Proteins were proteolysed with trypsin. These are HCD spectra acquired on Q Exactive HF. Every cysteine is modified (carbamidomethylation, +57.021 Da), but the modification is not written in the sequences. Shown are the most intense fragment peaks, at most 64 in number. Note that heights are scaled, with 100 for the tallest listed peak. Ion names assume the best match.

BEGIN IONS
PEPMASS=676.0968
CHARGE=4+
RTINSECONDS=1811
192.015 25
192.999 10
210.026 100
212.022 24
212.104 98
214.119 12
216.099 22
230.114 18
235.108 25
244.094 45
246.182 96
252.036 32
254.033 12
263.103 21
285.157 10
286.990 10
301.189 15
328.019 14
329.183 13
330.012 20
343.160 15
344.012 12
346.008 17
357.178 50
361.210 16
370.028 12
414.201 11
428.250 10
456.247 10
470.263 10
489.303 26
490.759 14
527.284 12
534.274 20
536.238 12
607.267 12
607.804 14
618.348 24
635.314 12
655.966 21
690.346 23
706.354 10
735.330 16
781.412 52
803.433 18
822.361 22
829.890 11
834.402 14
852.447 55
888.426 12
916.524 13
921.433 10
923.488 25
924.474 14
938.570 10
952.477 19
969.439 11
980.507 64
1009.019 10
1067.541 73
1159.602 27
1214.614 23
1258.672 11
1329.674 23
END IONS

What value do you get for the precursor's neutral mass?
M = (m/z − 1.00728) × 4 = 2700.358 Da.

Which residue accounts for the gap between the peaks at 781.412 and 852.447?
The peaks are 71.035 apart, matching alanine (A) with residue mass 71.037.

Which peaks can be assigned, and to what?
246.182 y2 +VK
361.210 y3 +D
489.303 y4 +K
618.348 y5 +E
781.412 y6 +Y
852.447 y7 +A
923.488 y8 +A
980.507 y9 +G
490.759 y9²⁺
1067.541 y10 +S
534.274 y10²⁺
1214.614 y11 +F
607.804 y11²⁺
888.426 y16²⁺
952.477 y17²⁺ +K
635.314 y17³⁺
1009.019 y18²⁺ +I
230.114 b3 +GTA
329.183 b4 +V
212.104 b3-H2O
301.189 a4
214.119 int(VN)
216.099 int(SGA)
235.108 int(FS)
244.094 int(NE)
263.103 int(FD)
285.157 int(AVN)
343.160 int(VNE)
357.178 int(NEL)
414.201 int(AVNE)
428.250 int(KGIE)
456.247 int(VNEL)
470.263 int(NELI)
536.238 int(YEKD)

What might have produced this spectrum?
GTAVNELIKGIEFDFSGAAYEKDVK, 99%

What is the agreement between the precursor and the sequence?
Error -2.4 ppm vs. calculated m/z 676.0984.

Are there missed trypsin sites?
2, C-terminal to K9 and K22.

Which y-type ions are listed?
y2, y3, y4, y5, y6, y7, y8, y9, y10, y11, y16, y17 and y18.

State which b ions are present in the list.
b3 and b4.